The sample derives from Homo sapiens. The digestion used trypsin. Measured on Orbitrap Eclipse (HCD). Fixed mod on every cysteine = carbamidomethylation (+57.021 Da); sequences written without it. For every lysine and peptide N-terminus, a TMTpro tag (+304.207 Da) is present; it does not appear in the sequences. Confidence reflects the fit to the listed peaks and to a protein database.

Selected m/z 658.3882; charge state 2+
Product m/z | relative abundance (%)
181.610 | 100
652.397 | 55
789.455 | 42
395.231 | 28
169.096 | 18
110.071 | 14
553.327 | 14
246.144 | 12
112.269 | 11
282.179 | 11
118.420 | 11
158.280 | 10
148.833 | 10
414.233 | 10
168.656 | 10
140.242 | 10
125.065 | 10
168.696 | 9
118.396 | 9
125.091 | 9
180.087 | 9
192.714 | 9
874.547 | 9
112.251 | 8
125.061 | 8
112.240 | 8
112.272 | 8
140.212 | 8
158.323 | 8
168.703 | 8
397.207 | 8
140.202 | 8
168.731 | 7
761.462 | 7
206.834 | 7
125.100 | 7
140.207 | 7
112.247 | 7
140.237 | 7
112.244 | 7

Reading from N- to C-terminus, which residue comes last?
Asparagine, i.e. N.

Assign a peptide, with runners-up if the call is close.
#1 FTVHIPALN: high, 98%

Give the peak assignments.
y2 = 246.144 | y4 = 414.233 | b2 = 553.327 | b3 = 652.397 | b4 = 789.455 | b4²⁺ = 395.231 | y4-NH3 = 397.207 | a4 = 761.462 | int(IPA) = 282.179 | imm H = 110.071

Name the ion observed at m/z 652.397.
The signal at m/z 652.397 is annotated b3: the first 3 residues (FTV), charge 1+.

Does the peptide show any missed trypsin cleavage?
Count: 0.